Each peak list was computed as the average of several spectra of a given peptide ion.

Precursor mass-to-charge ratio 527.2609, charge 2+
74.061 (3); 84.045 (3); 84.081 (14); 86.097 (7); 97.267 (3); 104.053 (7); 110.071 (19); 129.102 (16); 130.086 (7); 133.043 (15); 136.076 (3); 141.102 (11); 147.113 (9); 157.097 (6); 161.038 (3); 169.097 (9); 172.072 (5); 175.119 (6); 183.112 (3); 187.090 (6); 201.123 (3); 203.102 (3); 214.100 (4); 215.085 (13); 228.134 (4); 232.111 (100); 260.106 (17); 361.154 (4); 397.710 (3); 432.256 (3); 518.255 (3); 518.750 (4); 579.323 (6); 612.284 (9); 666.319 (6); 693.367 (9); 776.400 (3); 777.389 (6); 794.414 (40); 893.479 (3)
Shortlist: {"C(cam)VTNFREK": 0.99}
Elemental formula: C44H72N14O14S
Calculated monoisotopic mass: 1052.5073 Da
Bonds covered: 6 of 7
Organism: Escherichia coli
Order not shown by the fragments: R6-E7
Annotated peaks:
74.061 (3) T immonium; 84.045 (3) E-H2O immonium; 84.081 (14) K-NH3 immonium; 86.097 (7) ?; 97.267 (3) ?; 104.053 (7) ?; 110.071 (19) ?; 129.102 (16) y1-H2O+; 130.086 (7) y1-NH3+; 133.043 (15) a1+; 136.076 (3) ?; 141.102 (11) ?; 147.113 (9) y1+; 157.097 (6) ?; 161.038 (3) ?; 169.097 (9) ?; 172.072 (5) ?; 175.119 (6) ?; 183.112 (3) internal VT-H2O; 187.090 (6) ?; 201.123 (3) internal VT; 203.102 (3) ?; 214.100 (4) ?; 215.085 (13) ?; 228.134 (4) ?; 232.111 (100) a2+; 260.106 (17) b2+; 361.154 (4) b3+; 397.710 (3) y6++; 432.256 (3) y3+; 518.255 (3) p-H2O++; 518.750 (4) p-NH3++; 579.323 (6) y4+; 612.284 (9) ?; 666.319 (6) ?; 693.367 (9) y5+; 776.400 (3) y6-H2O+; 777.389 (6) y6-NH3+; 794.414 (40) y6+; 893.479 (3) y7+

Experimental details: The material is from Escherichia coli. Tandem mass spectra were obtained by HCD.